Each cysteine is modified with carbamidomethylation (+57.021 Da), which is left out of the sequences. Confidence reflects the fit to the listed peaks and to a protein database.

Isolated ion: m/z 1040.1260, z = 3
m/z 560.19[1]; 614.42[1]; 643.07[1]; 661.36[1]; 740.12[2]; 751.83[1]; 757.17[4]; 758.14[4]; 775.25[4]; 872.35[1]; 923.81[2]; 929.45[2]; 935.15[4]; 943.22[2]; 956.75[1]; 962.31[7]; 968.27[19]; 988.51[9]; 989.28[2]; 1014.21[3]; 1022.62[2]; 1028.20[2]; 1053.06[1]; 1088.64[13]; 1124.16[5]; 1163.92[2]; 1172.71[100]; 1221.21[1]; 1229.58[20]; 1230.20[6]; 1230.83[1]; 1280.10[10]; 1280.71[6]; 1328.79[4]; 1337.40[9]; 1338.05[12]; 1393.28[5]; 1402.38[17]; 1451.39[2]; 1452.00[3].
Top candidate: SEVEDTNPAAEETNETAEEEAEEKPEIK
P(correct): 90%
Calculated mass: 3117.3633 Da
Explained intensity: 77%
Cleavages seen: 8 of 27
Precursor neutral mass: 3117.356 Da
Assignments: 757.17 is b7-H2O | 775.25 is b7 | 923.81 is y16++ | 935.15 is y25+++ | 968.27 is y26+++ | 988.51 is y17++ | 1088.64 is y19++ or b20++ | 1172.71 is y21++ | 1229.58 is y22++ | 1280.10 is y23++ | 1328.79 is y24-H2O++ | 1338.05 is y24++ | 1393.28 is y25-H2O++ | 1402.38 is y25++ | 1452.00 is y26++

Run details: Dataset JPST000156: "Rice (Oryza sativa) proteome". Organism(s): Oryza sativa. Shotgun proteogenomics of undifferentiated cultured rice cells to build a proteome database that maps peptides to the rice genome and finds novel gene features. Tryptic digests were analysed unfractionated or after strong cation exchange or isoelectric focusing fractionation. Conditions of this sample: material: undifferentiated cultured cells; extract: tryptic digest; fraction: IEF fraction 1. The peptides result from digestion with trypsin. Analysis was carried out on LTQ Orbitrap. Low-resolution MS/MS; allow 0.5 m/z on fragment masses.